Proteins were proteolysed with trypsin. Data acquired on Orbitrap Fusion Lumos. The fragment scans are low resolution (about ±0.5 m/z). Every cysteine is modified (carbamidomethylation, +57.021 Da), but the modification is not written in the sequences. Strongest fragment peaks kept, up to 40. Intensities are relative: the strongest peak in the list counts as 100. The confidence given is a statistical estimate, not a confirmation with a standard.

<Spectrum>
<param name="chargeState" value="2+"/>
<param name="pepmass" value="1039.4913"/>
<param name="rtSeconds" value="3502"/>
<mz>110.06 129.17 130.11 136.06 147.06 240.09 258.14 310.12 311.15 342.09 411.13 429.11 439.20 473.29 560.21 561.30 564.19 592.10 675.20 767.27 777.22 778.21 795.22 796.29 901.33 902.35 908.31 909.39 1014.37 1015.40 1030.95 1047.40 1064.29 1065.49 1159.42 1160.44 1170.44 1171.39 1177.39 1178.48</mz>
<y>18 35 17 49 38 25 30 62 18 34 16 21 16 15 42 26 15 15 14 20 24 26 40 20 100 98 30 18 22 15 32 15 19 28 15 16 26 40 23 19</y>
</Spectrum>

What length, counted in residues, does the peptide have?
It has 18 residues.

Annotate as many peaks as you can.
y1 = 147.06, y2 = 310.12, y3 = 473.29, y4 = 560.21, y5 = 675.20, y7 = 901.33, y8 = 1014.37, y10 = 1170.44, b2 = 258.14, b7 = 795.22, b8 = 908.31, b10 = 1064.29, b11 = 1177.39, b2-18 = 240.09, b7-18 = 777.22, b7-17 = 778.21, b10-17 = 1047.40, b11-18 = 1159.42, b11-17 = 1160.44, a7 = 767.27, imm H = 110.06, imm Y = 136.06, b7 isotope = 796.29, b8 isotope = 909.39, y8 isotope = 1015.40, b11 isotope = 1178.48

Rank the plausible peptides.
EQVGDEHIGVIPEDSYYK (0.99)

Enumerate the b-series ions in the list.
b2, b7, b8, b10 and b11.